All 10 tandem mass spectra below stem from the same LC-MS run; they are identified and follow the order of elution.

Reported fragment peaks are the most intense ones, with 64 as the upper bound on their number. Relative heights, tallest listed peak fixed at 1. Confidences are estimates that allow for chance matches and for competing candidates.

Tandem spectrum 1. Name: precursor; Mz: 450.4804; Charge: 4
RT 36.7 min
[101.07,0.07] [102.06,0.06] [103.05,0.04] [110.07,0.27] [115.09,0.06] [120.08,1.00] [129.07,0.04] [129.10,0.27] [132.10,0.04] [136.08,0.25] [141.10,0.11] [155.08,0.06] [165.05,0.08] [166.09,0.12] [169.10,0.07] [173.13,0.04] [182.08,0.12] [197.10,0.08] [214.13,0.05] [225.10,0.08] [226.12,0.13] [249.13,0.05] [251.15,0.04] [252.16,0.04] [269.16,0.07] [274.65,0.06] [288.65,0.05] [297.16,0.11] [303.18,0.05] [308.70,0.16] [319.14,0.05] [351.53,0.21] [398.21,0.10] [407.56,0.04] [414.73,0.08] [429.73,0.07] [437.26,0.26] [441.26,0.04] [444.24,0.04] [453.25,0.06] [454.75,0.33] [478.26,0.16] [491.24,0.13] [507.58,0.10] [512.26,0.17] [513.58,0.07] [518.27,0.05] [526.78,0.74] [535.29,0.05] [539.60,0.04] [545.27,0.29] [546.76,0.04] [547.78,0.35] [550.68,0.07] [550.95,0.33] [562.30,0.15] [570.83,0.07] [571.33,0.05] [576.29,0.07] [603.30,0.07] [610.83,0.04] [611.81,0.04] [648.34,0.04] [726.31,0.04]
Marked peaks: 132.10: y1 +L, 308.70: y5²⁺, 454.75: y7²⁺ +YE, 512.26: y8²⁺ +D, 547.78: y9²⁺ +A, 611.81: y10²⁺ +Q, 550.95: y14³⁺, 576.29: b5, 288.65: b5²⁺, 603.30: y10-NH3²⁺, 101.07: imm Q, 102.06: imm E, 120.08: imm F, 136.08: imm Y
Shortlist:
1. FGRQSQADYETRARL as its M+1 isotope: firm
Mods: none
From protein: ADP-ribosylation factor GTPase-activating protein 3 (ARFGAP3, Q9NP61)

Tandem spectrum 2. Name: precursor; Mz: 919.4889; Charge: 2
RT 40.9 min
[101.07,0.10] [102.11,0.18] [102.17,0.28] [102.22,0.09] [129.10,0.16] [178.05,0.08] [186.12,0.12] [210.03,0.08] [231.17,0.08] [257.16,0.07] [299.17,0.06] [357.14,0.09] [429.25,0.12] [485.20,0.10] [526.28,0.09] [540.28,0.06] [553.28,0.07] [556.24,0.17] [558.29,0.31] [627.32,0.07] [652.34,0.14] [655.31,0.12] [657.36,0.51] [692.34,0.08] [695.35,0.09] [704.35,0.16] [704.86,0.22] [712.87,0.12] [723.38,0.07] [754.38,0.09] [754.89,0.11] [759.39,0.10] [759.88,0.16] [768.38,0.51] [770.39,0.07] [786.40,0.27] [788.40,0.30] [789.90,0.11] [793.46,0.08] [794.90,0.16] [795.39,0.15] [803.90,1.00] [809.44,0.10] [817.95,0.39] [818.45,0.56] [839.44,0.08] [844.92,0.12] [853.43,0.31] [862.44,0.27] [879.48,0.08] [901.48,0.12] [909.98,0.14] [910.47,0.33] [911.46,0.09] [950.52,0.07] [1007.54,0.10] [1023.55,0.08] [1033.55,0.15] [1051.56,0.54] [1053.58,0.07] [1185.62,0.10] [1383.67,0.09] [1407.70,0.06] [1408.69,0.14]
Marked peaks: 231.17: y2 +VL, 786.40: y8, 1185.62: y12, 754.89: y15²⁺ +SHV, 862.44: y17²⁺ +SQ, 553.28: b5, 652.34: b6 +V, 723.38: b7 +A, 879.48: b8 +R, 950.52: b9 +A, 1051.56: b10 +T, 526.28: b10²⁺, 1407.70: b14, 704.35: b14²⁺, 768.38: b15²⁺ +Q, 803.90: b16²⁺ +A, 853.43: b17²⁺ +V, 1033.55: b10-H2O, 695.35: b14-H2O²⁺, 759.39: b15-H2O²⁺, 794.90: b16-H2O²⁺, 795.39: b16-NH3²⁺, 844.92: b17-NH3²⁺, 909.98: precursor-H2O²⁺, 910.47: precursor-NH3²⁺, 299.17: int(QAV), 357.14: int(PGSD), 485.20: int(PGSDQ), 556.24: int(PGSDQA), 101.07: imm Q, 704.86: b14²⁺ iso1, 759.88: b15-H2O²⁺ iso1
Shortlist:
1. LSQSHVARATPGSDQAVL as its M+1 isotope: good
Mods: none
From protein: Neurochondrin (NCDN, Q9UBB6)

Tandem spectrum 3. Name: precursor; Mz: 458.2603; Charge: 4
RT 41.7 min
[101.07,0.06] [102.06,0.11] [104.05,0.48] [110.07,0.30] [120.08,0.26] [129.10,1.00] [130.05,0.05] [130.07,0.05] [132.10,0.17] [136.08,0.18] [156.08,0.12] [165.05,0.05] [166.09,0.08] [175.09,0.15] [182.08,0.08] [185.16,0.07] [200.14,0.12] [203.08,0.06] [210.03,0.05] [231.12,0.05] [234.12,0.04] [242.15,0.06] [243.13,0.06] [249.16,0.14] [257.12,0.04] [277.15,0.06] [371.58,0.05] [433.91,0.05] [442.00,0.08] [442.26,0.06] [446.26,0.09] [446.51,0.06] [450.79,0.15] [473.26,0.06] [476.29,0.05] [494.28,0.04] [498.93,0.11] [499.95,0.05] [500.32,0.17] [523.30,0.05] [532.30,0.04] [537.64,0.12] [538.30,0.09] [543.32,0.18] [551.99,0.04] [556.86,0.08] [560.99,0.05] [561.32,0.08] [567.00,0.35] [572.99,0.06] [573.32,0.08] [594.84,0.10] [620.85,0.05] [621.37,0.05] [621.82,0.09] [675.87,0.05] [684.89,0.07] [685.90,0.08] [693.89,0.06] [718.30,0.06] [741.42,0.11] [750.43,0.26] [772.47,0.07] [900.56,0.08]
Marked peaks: 132.10: y1 +L, 772.47: y6, 900.56: y7 +K, 450.79: y7²⁺, 500.32: y8²⁺ +V, 556.86: y9²⁺ +L, 371.58: y9³⁺, 685.90: y11²⁺ +EE, 750.43: y12²⁺ +E, 543.32: y13³⁺ +K, 567.00: y14³⁺ +A, 203.08: b2 +MA, 242.15: y2-H2O, 243.13: y2-NH3, 741.42: y12-H2O²⁺, 175.09: a2, 101.07: imm Q, 102.06: imm E, 104.05: imm M
Shortlist:
1. MAKEEELVKVREKQL: firm
Mods: none
Error: +2.2 ppm
From protein: Myosin-9 (MYH9, P35579)

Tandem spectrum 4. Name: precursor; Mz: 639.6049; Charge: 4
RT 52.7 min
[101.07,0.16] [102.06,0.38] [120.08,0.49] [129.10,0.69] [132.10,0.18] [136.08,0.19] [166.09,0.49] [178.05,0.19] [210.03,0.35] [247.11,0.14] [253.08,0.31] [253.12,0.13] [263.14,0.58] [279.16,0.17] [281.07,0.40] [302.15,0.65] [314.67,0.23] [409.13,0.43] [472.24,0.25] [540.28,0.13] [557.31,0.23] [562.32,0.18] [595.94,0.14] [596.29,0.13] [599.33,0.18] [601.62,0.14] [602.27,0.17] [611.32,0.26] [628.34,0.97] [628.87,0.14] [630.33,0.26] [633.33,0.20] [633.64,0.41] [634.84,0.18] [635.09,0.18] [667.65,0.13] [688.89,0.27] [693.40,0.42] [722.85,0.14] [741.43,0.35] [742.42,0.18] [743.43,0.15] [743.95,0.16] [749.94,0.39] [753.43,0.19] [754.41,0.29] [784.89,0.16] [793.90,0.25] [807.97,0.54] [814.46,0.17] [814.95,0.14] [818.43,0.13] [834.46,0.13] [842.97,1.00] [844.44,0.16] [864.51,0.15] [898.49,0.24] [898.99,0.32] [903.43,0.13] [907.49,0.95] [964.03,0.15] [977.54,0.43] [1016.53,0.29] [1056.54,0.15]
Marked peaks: 132.10: y1 +L, 628.87: y10²⁺, 693.40: y11²⁺ +E, 749.94: y12²⁺ +L, 814.46: y13²⁺ +E, 842.97: y14²⁺ +G, 562.32: y14³⁺, 907.49: y15²⁺ +E, 964.03: y16²⁺ +L, 557.31: b5, 279.16: b5²⁺, 628.34: b6 +A, 314.67: b6²⁺, 741.43: b7 +L, 1056.54: b10 +EGE, 834.46: y14-NH3²⁺, 898.49: y15-H2O²⁺, 540.28: b5-NH3, 611.32: b6-NH3, 101.07: imm Q, 102.06: imm E, 898.99: y15-H2O²⁺ iso1
Shortlist:
1. KSQVNALEGELEEQRKQKQKAL as its M+1 isotope: good
Mods: none
From protein: Huntingtin-interacting protein 1-related protein (HIP1R, O75146)

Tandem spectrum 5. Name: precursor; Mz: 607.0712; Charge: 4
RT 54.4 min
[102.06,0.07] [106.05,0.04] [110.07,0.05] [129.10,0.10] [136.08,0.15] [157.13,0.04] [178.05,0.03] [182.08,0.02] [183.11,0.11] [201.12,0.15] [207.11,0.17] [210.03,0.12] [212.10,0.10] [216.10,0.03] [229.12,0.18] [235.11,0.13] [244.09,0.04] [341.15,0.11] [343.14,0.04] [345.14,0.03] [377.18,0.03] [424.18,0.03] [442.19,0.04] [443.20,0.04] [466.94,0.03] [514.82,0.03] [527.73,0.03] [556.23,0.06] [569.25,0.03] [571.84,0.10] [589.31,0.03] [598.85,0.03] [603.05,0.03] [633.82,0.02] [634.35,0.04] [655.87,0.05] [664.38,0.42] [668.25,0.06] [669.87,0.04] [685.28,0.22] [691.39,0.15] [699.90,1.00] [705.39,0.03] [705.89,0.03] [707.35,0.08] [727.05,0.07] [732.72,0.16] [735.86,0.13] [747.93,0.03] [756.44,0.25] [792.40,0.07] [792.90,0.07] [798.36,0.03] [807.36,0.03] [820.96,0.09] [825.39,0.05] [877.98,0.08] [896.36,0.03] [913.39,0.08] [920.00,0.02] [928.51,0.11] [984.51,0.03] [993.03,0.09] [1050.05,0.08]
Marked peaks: 514.82: y8²⁺, 571.84: y9²⁺ +N, 664.38: y11²⁺ +NA, 699.90: y12²⁺ +A, 466.94: y12³⁺, 756.44: y13²⁺ +I, 820.96: y14²⁺ +E, 877.98: y15²⁺ +N, 928.51: y16²⁺ +T, 993.03: y17²⁺ +E, 1050.05: y18²⁺ +N, 732.72: y19³⁺ +P, 229.12: b2 +LD, 569.25: b5 +PNE, 913.39: b8 +TNE, 598.85: y10-NH3²⁺, 655.87: y11-NH3²⁺, 691.39: y12-NH3²⁺, 747.93: y13-NH3²⁺, 920.00: y16-NH3²⁺, 984.51: y17-NH3²⁺, 896.36: b8-NH3, 201.12: a2, 212.10: int(PN), 216.10: int(TN), 244.09: int(NE), 341.15: int(PNE), 345.14: int(NET), 442.19: int(PNET), 556.23: int(PNETN), 685.28: int(PNETNE), 102.06: imm E
Shortlist:
1. LDPNETNEIANANSRQQIRKL as its M+1 isotope: firm
Mods: none
From protein: Large ribosomal subunit protein eL19 (RPL19, P84098)

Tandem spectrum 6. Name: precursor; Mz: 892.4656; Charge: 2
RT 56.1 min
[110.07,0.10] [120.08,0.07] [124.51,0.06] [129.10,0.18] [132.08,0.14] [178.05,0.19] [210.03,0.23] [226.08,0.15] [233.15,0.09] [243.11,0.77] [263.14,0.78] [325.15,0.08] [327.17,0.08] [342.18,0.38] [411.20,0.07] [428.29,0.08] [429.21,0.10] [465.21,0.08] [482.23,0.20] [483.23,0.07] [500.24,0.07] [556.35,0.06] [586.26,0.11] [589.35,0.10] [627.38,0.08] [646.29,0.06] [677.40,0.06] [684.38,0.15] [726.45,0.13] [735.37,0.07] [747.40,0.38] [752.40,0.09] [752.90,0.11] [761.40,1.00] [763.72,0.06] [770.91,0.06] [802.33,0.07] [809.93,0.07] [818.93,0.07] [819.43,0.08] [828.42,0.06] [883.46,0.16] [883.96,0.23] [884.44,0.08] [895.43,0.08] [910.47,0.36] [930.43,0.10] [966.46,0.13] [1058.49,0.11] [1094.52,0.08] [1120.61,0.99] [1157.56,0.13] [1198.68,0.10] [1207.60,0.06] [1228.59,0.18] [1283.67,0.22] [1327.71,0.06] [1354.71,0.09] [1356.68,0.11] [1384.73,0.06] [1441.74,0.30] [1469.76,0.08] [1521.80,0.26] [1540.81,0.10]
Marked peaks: 684.38: y6, 910.47: y8 +PE, 1120.61: y10 +PL, 1283.67: y11 +Y, 1354.71: y12 +A, 1441.74: y13 +S, 1540.81: y14 +V, 770.91: y14²⁺, 243.11: b2 +NQ, 342.18: b3 +V, 429.21: b4 +S, 500.24: b5 +A, 226.08: b2-NH3, 325.15: b3-NH3, 411.20: b4-H2O, 482.23: b5-H2O, 646.29: b6-NH3, 110.07: imm H
Shortlist:
1. NQVSAYPLPEHRSTAL as its M+1 isotope: good
Mods: none
From protein: WASH complex subunit 5 (WASHC5, Q12768)
Probable co-eluting peptide: KSVIQAVQKSEEGHPF/2 at m/z 892.47, with 263.14: y2, 428.29: b4, 556.35: b5, 586.26: y5, 627.38: b6, 726.45: b7, 802.33: y7, 930.43: y8, 1058.49: y9, 1157.56: y10, 1198.68: b11, 1228.59: y11, 1327.71: b12, 1384.73: b13, 1521.80: b14

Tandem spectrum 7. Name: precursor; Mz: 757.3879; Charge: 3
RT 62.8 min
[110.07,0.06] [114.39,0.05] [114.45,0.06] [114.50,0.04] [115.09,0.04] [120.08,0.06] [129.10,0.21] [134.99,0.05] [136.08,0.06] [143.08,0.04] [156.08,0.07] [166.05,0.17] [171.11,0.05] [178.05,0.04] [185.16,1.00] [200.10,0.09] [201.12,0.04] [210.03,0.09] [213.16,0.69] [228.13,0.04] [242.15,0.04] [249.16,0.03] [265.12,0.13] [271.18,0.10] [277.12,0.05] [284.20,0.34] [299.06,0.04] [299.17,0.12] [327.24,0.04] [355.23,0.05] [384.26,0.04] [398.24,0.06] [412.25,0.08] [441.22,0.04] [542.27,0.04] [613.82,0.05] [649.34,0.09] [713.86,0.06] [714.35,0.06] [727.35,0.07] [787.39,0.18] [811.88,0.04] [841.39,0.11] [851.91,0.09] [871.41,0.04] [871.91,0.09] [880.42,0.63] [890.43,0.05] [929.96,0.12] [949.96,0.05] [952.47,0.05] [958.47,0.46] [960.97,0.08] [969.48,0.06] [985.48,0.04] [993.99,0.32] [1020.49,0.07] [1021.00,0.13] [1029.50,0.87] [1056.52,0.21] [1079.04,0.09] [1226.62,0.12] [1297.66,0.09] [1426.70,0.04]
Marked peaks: 156.08: y1 +H, 441.22: y3 +RE, 542.27: y4 +T, 727.35: y6 +GQ, 841.39: y7 +N, 969.48: y8 +K, 1056.52: y9 +S, 1226.62: y11 +GI, 613.82: y11²⁺, 1297.66: y12 +A, 649.34: y12²⁺, 1426.70: y13 +E, 713.86: y13²⁺, 787.39: y14²⁺ +F, 851.91: y15²⁺ +E, 880.42: y16²⁺ +G, 929.96: y17²⁺ +V, 958.47: y18²⁺ +G, 993.99: y19²⁺ +A, 1029.50: y20²⁺ +A, 1079.04: y21²⁺ +V, 213.16: b2 +IV, 284.20: b3 +A, 355.23: b4 +A, 412.25: b5 +G, 952.47: y8-NH3, 871.41: y16-H2O²⁺, 871.91: y16-NH3²⁺, 949.96: y18-NH3²⁺, 985.48: y19-NH3²⁺, 1020.49: y20-H2O²⁺, 1021.00: y20-NH3²⁺, 185.16: a2, 327.24: a4, 384.26: a5, 115.09: int(AA-CO), 143.08: int(AA), 171.11: int(VA), 200.10: int(AAG), 201.12: int(IS), 228.13: int(AGV), 242.15: int(VAA), 277.12: int(EF), 299.17: int(VAAG), 110.07: imm H, 120.08: imm F, 714.35: y13²⁺ iso1
Shortlist:
1. IVAAGVGEFEAGISKNGQTREH: firm
Mods: none
Error: -1.4 ppm

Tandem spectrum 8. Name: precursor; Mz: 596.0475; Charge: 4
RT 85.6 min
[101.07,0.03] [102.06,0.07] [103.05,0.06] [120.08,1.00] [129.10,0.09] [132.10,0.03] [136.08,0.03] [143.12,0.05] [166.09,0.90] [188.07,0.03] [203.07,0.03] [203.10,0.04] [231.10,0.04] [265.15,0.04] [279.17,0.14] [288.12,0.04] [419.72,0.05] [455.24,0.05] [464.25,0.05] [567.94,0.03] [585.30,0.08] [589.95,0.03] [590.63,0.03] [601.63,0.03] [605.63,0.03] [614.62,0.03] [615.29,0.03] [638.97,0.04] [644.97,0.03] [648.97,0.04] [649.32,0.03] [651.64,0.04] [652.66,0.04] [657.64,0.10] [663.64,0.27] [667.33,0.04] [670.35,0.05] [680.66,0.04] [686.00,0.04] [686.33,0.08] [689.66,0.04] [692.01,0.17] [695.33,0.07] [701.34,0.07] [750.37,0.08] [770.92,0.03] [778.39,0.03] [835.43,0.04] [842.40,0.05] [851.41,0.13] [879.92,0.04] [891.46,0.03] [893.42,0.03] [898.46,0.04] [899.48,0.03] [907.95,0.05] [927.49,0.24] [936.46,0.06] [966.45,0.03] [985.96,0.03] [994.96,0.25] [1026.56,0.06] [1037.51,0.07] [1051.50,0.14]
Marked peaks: 166.09: y1 +F, 279.17: y2 +L, 670.35: b6, 898.46: b8 +LD, 585.30: b10²⁺ +RD, 750.37: b13²⁺ +KSD, 851.41: b15²⁺ +SD, 567.94: b15³⁺, 601.63: b16³⁺ +T, 966.45: b17²⁺ +E, 994.96: b18²⁺ +G, 663.64: b18³⁺, 1051.50: b19²⁺ +L, 701.34: b19³⁺, 842.40: b15-H2O²⁺, 893.42: b16-NH3²⁺, 985.96: b18-H2O²⁺, 203.07: int(SD), 203.10: int(TE-CO), 231.10: int(TE), 288.12: int(TEG), 102.06: imm E, 120.08: imm F
Shortlist:
1. SRSLPELDRDKSDSDTEGLLF as its M+1 isotope: firm
Mods: none
From protein: Band 4.1-like protein 1 (EPB41L1, Q9H4G0)

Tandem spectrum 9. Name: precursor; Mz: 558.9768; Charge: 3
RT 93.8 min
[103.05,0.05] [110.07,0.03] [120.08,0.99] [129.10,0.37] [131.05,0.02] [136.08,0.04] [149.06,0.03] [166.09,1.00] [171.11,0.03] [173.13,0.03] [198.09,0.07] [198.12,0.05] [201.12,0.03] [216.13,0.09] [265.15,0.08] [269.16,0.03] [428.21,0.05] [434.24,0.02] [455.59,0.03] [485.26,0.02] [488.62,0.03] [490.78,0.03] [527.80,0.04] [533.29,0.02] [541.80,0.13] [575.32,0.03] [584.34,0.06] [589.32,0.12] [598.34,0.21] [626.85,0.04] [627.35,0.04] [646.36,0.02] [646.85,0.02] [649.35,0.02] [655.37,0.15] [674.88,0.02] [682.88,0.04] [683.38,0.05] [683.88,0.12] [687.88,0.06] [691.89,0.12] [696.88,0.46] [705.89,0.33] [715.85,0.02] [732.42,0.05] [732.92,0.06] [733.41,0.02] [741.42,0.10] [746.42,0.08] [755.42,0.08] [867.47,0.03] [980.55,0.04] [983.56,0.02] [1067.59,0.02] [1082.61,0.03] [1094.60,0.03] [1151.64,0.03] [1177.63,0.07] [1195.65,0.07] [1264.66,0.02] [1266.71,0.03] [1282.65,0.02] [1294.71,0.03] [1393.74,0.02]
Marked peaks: 166.09: y1 +F, 265.15: y2 +V, 216.13: b2 +KS, 428.21: b4 +PN[Deamidated], 485.26: b9²⁺, 541.80: b10²⁺ +I, 598.34: b11²⁺ +L, 626.85: b12²⁺ +G, 655.37: b13²⁺ +G, 705.89: b14²⁺ +T, 755.42: b15²⁺ +V, 575.32: y6-H2O, 198.12: b2-H2O, 533.29: b10-NH3²⁺, 646.36: b13-H2O²⁺, 646.85: b13-NH3²⁺, 1393.74: b14-NH3, 696.88: b14-H2O²⁺, 746.42: b15-H2O²⁺, 171.11: int(LG), 173.13: int(TV-CO), 201.12: int(TV), 120.08: imm F, 627.35: b12²⁺ iso1
Shortlist:
1. KSPN[Deamidated]GTIRNILGGTVF: good
Mods: deamidation on N4
Error: -0.9 ppm

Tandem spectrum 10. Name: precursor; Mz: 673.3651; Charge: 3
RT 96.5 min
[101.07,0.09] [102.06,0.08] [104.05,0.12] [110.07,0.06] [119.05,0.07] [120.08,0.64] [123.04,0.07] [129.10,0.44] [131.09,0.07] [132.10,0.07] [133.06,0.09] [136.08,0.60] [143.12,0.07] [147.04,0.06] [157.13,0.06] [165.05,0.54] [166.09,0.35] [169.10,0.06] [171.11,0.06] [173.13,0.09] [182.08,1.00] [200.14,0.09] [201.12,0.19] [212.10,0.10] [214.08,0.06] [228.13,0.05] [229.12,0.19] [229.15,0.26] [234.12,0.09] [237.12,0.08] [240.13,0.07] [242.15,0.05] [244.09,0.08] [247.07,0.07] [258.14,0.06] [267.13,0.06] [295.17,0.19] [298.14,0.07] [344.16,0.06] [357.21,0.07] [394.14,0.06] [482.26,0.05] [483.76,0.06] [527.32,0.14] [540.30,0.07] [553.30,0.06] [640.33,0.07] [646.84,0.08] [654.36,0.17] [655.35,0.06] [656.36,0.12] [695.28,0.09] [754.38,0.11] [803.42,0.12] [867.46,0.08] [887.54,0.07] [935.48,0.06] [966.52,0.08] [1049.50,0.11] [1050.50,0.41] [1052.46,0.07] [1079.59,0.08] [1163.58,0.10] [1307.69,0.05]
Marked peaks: 182.08: y1 +Y, 295.17: y2 +I, 935.48: y10, 229.12: b2 +LD, 553.30: b5 +IPN, 654.36: b12²⁺, 201.12: a2, 242.15: int(GAI), 136.08: imm Y
Shortlist:
1. LDIPNPRYLGPAISSGAIY as its M+1 isotope: good
Mods: none
From protein: Citron Rho-interacting kinase (CIT, O14578)

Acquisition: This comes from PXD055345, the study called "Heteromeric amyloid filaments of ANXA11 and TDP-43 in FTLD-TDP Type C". The biological material was derived from Homo sapiens. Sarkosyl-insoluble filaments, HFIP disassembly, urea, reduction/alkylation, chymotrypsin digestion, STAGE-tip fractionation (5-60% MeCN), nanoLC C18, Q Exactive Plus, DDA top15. Recorded for this sample: material: prefrontal cortex, sarkosyl-insoluble filament extract; clinical group: FTLD-TDP type C; extract: sarkosyl-insoluble, chymotrypsin digest; fraction: 3. Digestion: chymotrypsin. The peptide ions were fragmented by HCD; the mass spectrometer was Q Exactive Plus.